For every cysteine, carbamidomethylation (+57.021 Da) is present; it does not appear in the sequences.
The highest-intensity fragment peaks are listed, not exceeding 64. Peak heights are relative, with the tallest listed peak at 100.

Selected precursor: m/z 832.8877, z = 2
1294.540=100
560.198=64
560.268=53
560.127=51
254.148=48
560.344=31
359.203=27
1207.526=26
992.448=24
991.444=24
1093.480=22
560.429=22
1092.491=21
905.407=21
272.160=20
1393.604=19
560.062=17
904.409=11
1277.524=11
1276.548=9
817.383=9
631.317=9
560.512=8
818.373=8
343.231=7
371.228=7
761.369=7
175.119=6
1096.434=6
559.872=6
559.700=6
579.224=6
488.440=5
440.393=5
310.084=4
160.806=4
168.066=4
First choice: ASLVSN(deam)TSSGEGSQPSR
Chance of being right: 0.99
Modified residues: deamidation on N6
Chemical formula: C65H109N21O30
Theoretical neutral mass: 1663.7649 Da
Matched intensity: 56%
Taxon: Homo sapiens
Annotation: 1294.540 y13 | 254.148 b3-H2O | 359.203 y3 | 1207.526 y12 | 992.448 y10 isotope | 991.444 y10 | 1092.491 y11 | 905.407 b10 | 272.160 b3 | 1393.604 y14 | 904.409 y9 | 1277.524 y13-NH3 | 1276.548 y13-H2O | 817.383 y8 | 631.317 y6 | 343.231 a4 | 371.228 b4 | 761.369 b8 | 175.119 y1

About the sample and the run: The sample comes from Homo sapiens. Sample details: strain: NB4; material: cells; medium: RPMI-1640; method: label-free nanoLC-MS/MS, Q Exactive, Top10 HCD. The peptide ions were fragmented by HCD.